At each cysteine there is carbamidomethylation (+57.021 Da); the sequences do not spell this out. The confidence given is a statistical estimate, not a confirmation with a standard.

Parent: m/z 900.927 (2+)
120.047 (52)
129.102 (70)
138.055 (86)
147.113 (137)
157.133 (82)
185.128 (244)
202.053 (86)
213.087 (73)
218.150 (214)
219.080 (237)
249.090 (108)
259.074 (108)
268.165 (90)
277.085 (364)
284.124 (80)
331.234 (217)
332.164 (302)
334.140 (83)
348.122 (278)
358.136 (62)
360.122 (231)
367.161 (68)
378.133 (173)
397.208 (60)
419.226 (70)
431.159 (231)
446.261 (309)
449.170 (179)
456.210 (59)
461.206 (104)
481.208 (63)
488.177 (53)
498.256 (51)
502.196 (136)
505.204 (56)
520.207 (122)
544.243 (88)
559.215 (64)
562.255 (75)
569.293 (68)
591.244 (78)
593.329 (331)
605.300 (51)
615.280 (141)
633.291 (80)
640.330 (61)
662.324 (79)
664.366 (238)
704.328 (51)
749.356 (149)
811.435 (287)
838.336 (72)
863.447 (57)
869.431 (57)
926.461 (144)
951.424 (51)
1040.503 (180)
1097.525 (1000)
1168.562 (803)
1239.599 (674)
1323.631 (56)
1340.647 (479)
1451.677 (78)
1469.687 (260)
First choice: IAM[Oxidation]ETAAGNDFAFDLAK - 0.99
PTMs: oxidation on M3
Bond coverage: 15 of 16
Measured neutral mass: 1799.839 Da
Order taken from the database: I1-A2
Identified fragments: [(129.102, "y1-H2O+"), (147.113, "y1+"), (157.133, "a2+"), (185.128, "b2+"), (218.150, "y2+"), (219.080, "internal-AM[Oxidation]"), (249.090, "internal-M[Oxidation]E-CO"), (259.074, "internal-M[Oxidation]E-H2O"), (268.165, "b3-CH4SO+"), (277.085, "internal-M[Oxidation]E"), (331.234, "y3+"), (332.164, "b3+"), (334.140, "internal-DFA"), (348.122, "internal-AM[Oxidation]E"), (358.136, "internal-AGND"), (360.122, "internal-M[Oxidation]ET-H2O"), (378.133, "internal-M[Oxidation]ET"), (397.208, "b4-CH4SO+"), (446.261, "y4+"), (449.170, "internal-AM[Oxidation]ET"), (461.206, "b4+"), (481.208, "internal-DFAF"), (498.256, "b5-CH4SO+"), (544.243, "b5-H2O+"), (562.255, "b5+"), (569.293, "b6-CH4SO+"), (593.329, "y5+"), (615.280, "b6-H2O+"), (633.291, "b6+"), (640.330, "b7-CH4SO+"), (664.366, "y6+"), (704.328, "b7+"), (811.435, "y7+"), (926.461, "y8+"), (1040.503, "y9+"), (1097.525, "y10+"), (1168.562, "y11+"), (1239.599, "y12+"), (1323.631, "y13-NH3+"), (1340.647, "y13+"), (1451.677, "y14-H2O+"), (1469.687, "y14+")]

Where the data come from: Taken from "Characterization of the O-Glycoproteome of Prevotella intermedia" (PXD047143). The specimen is from Prevotella intermedia ATCC 25611 = DSM 20706. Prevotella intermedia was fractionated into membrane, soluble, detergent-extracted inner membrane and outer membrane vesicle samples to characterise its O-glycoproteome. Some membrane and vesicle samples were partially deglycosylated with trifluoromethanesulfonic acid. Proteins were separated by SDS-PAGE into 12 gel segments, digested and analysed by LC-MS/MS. Recorded for this sample: strain: ATCC 25611. The peptides result from digestion with trypsin. The data come from Orbitrap Fusion Lumos.